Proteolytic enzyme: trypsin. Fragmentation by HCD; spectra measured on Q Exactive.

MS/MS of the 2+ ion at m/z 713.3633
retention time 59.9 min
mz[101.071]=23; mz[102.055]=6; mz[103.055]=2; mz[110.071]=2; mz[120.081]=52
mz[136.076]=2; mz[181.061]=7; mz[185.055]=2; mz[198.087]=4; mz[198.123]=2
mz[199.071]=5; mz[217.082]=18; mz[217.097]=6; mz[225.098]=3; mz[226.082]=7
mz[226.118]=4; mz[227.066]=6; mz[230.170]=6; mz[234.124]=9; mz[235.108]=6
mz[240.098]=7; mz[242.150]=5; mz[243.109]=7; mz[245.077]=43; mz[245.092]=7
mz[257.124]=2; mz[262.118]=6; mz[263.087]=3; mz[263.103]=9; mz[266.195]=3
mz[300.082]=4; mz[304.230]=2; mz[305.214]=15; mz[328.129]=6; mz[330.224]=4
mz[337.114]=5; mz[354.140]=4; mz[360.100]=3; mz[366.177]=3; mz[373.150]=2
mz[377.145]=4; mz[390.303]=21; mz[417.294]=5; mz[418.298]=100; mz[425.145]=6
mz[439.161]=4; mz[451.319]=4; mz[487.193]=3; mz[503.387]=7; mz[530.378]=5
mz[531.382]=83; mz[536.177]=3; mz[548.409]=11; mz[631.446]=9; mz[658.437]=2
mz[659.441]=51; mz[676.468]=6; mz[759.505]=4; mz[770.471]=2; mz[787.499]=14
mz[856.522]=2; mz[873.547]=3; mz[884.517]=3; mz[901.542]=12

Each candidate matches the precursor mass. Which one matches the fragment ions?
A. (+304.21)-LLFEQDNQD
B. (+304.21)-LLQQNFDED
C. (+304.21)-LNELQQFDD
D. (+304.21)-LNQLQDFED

Choice B, (+304.21)-LLQQNFDED.

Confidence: almost certain, 99%
Assigned peaks: 418.298 b1, 531.382 b2, 120.081 immonium F, 659.441 b3, 245.077 y2-H2O, 101.071 immonium Q, 390.303 a1, 305.214 intact tag, 787.499 b4, 901.542 b5, 631.446 a3, 263.103 internal FD, 234.124 internal NF-CO, 243.109 internal QN, 503.387 a2, 235.108 internal FD-CO, 262.118 internal NF, 102.055 immonium E, 242.150 internal LQ, 759.505 a4, 377.145 internal NFD, 873.547 a5, 263.087 y2, 360.100 y3-H2O, 884.517 b5-NH3, 770.471 b4-NH3, 257.124 internal QQ